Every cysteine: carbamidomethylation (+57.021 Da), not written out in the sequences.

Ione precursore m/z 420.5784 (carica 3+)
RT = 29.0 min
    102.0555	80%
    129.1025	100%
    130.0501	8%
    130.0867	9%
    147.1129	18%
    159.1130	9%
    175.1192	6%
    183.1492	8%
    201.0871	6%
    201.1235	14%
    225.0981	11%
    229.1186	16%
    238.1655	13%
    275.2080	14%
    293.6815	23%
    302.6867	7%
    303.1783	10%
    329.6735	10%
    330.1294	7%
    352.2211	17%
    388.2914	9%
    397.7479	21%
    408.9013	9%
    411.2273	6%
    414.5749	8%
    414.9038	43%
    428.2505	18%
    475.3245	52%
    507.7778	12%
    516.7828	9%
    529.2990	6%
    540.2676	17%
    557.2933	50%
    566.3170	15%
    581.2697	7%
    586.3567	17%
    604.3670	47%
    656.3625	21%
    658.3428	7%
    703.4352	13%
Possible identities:
- KVEAEVESLKK: 99%
Modifications: none | Molecular formula: C55H98N14O19 | Theoretical neutral mass: 1258.7133 Da | Error: +0.1 ppm | Matched intensity: 86% | Cleavages seen: 9 of 10 | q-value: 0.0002 | From protein: Unc-54 (WBGene00117763, A0A2A6B7G8) | Protein positions: 961-971 | Species: Pristionchus pacificus | Observed mass: 1258.713 Da
Fragment matches: 102.0555 = imm. E, 129.1025 = y1-H2O, 130.0867 = y1-NH3, 147.1129 = y1, 201.0871 = int. EA, 201.1235 = int. SL, 229.1186 = int. VE, 238.1655 = y4²⁺, 275.2080 = y2, 293.6815 = y5-H2O²⁺, 302.6867 = y5²⁺, 330.1294 = int. EAE, 352.2211 = y6²⁺, 388.2914 = y3, 411.2273 = b4-NH3, 414.5749 = parent-H2O³⁺, 414.9038 = parent-NH3³⁺, 428.2505 = b4, 475.3245 = y4, 507.7778 = y9-H2O²⁺, 516.7828 = y9²⁺, 529.2990 = a5, 540.2676 = b5-NH3, 557.2933 = b5, 566.3170 = y10²⁺, 586.3567 = y5-H2O, 604.3670 = y5, 656.3625 = b6, 703.4352 = y6

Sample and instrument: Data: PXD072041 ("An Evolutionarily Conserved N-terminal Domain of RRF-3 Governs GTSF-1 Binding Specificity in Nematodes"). Organisms in this study: Caenorhabditis briggsae and Pristionchus pacificus. Experimental condition: material: whole animals (gravid adults); genotype: wild type; treatment: IgG control (rabbit IgG); time: adult; extract: immunoprecipitation. The peptides come from proteins digested with trypsin. Measured on Q Exactive Plus (HCD).